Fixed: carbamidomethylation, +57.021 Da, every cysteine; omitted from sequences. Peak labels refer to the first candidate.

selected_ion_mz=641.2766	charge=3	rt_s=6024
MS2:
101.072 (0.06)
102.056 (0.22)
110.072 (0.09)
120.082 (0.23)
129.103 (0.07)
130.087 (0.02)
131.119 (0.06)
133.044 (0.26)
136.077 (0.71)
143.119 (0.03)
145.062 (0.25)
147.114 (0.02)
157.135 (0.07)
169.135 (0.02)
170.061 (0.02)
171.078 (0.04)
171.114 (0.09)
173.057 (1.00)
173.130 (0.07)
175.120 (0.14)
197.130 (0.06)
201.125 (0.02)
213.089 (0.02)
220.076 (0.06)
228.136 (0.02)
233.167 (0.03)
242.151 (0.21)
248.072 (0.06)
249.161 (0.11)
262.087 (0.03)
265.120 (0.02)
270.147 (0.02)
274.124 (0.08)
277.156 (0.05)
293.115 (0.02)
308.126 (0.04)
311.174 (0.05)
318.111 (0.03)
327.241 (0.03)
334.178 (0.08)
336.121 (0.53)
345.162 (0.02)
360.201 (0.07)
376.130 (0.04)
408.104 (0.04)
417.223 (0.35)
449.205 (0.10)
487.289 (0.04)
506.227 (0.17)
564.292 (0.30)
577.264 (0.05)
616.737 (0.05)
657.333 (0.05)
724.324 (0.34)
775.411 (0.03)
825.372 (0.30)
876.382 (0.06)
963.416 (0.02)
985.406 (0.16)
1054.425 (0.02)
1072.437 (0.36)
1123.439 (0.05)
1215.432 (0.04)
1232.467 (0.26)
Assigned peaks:
- y1, 175.120
- y3, 360.201
- y4, 417.223
- y5, 564.292
- y6, 724.324
- y7, 825.372
- y8, 985.406
- y9, 1072.437
- y10, 1232.467
- y10^2+, 616.737
- b1, 173.057
- b2, 336.121
- b3, 449.205
- b4, 506.227
- b5, 577.264
- y9-18, 1054.425
- y10-17, 1215.432
- b2-18, 318.111
- a1, 145.062
- a2, 308.126
- int. LG-28, 143.119
- int. LG, 171.114
- int. CS-28, 220.076
- int. LGA, 242.151
- int. CS, 248.072
- int. YL-28, 249.161
- int. CT, 262.087
- int. IC, 274.124
- int. YL, 277.156
- int. YLG, 334.178
- int. AIC, 345.162
- int. CSC, 408.104
- Q immonium, 101.072
- E immonium, 102.056
- F immonium, 120.082
- C(cam) immonium, 133.044
- Y immonium, 136.077
Top candidate: (+43.01)-EYLGAICSCTCFGGQR
Match confidence: secure, 99%
Modified residues: carbamylation on the N-terminus
Explained intensity: 86%
Organism: Homo sapiens
Measured neutral mass: 1920.808 Da
Residues the ladder does not order: G14-Q15

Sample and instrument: Origin (species): Homo sapiens. Cell-derived extracellular matrix decellularized, digested and analysed by multidimensional LC-MS/MS on a Q Exactive, with TMT 6-plex/7-plex isobaric labelling for quantitation. Recorded for this sample: material: cell-derived extracellular matrix. Protease for the digest: trypsin. Spectra were acquired by HCD fragmentation.